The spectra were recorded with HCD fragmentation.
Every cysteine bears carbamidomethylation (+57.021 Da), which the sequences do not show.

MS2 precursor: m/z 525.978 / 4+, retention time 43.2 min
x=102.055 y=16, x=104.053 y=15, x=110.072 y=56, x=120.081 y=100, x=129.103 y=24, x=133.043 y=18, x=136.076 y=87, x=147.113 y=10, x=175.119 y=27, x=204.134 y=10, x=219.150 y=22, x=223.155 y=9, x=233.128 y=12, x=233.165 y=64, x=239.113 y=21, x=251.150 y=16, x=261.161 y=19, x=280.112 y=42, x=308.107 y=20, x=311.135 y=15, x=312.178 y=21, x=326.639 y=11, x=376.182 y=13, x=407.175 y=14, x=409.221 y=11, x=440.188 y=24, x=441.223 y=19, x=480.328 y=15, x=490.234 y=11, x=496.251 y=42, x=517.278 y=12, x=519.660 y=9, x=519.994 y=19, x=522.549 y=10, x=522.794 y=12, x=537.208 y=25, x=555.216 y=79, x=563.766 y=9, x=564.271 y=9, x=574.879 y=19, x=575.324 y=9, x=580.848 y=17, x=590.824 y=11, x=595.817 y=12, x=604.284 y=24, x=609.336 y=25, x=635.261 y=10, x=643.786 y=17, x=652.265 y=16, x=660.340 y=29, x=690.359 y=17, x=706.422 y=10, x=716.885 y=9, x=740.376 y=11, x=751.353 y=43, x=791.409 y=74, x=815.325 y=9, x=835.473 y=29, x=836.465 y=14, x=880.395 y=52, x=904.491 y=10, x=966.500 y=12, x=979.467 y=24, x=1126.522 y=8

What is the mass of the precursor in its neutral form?
The m/z less the proton mass (1.00728), all multiplied by 4, is 2099.883 Da.

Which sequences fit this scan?
HTSNDPYCFVEFYEHR
Probability correct: 99%

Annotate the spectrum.
102.055,E immonium
110.072,H immonium
120.081,F immonium
133.043,C(cam) immonium
136.076,Y immonium
175.119,y1
239.113,b2
280.112,internal-CF-28
308.107,internal-CF
312.178,y2
326.639,b6^2+
376.182,y5^2+
407.175,internal-CFV
440.188,b4
441.223,y3
490.234,y7^2+
537.208,b5-18
555.216,b5
563.766,y8^2+
564.271,y8^2+ 13C
604.284,y4
643.786,y9^2+
652.265,b6
751.353,y5
815.325,b7
880.395,y6
979.467,y7
1126.522,y8

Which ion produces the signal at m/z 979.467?
The ion at m/z 979.467 is y7, corresponding to the last 7 residues (VEFYEHR), charge 1+.

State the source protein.
Nucleolysin TIAR (TIAL1, Q01085), residues 44 to 59.

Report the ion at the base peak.
m/z: 120.081 | Ion: F immonium | Description: the immonium ion of phenylalanine